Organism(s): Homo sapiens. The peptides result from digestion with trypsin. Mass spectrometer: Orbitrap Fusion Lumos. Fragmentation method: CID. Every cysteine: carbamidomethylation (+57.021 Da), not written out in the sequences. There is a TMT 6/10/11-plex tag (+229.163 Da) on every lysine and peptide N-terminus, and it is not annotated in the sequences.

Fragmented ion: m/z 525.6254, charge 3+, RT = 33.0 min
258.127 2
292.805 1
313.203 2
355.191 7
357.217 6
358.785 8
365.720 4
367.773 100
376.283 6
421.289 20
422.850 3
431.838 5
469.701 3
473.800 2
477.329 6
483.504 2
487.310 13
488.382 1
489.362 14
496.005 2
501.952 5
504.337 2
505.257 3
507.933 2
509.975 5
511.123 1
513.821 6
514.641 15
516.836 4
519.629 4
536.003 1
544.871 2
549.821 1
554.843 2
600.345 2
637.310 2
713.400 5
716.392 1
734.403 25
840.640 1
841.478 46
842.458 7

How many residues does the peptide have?
10 residues long.

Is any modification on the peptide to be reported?
Nope.

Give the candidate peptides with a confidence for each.
GSLPEQPCTK
Match probability: 0.99

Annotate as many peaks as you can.
mz,ion
376.283,y_1
477.329,y_2
487.310,b_3
519.629,parent-H2O^3+
713.400,b_5
716.392,y_4-H2O
734.403,y_4
841.478,b_6